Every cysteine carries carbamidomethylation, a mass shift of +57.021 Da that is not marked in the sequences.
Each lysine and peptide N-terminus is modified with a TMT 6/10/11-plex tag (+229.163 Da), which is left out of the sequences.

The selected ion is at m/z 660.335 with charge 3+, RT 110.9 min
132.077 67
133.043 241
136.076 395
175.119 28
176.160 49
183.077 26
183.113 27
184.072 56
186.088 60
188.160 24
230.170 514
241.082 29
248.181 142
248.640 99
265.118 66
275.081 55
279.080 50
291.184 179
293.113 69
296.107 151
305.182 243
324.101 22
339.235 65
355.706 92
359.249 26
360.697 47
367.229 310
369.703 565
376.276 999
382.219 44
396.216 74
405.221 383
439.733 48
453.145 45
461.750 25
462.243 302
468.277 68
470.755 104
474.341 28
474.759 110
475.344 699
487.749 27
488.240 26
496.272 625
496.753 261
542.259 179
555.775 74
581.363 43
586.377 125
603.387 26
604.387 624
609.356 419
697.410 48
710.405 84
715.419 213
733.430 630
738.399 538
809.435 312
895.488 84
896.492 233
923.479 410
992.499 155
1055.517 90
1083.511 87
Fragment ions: y1 = 376.276; y2 = 475.344; y3 = 604.387; y4 = 733.430; y5 = 896.492; b1 = 367.229; b2 = 496.272; b2^2+ = 248.640; b3 = 609.356; b3^2+ = 305.182; b4 = 738.399; b4^2+ = 369.703; b5 = 809.435; b5^2+ = 405.221; b6 = 923.479; b6^2+ = 462.243; b7 = 1083.511; b7^2+ = 542.259; y1-NH3 = 359.249; y3-H2O = 586.377; y4-H2O = 715.419; b4-H2O^2+ = 360.697; b5-H2O^2+ = 396.216; a1 = 339.235; a2 = 468.277; a3 = 581.363; a4 = 710.405; a6 = 895.488; a7 = 1055.517; int(AN) = 186.088; int(YE-CO) = 265.118; int(NC) = 275.081; int(YE) = 293.113; int(CY-CO) = 296.107; int(CY) = 324.101; int(CYE) = 453.145; Imm-C(cam) = 133.043; Imm-Y = 136.076; cleaved tag = 230.170
Candidates, best first:
1. HELQ(deam)ANCYEEVK (99%)
Mods: deamidation on Q4 | Intensity explained: 85% | Backbone bonds with an ion: 11 of 11 | Protein: Cofilin-1 (CFL1, P23528) | Location: 133-144 | Residues whose order the peaks leave open: none

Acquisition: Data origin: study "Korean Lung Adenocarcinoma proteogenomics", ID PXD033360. Species of origin: Homo sapiens. Digestion protease: trypsin. Instrument = Q Exactive; fragmentation = HCD.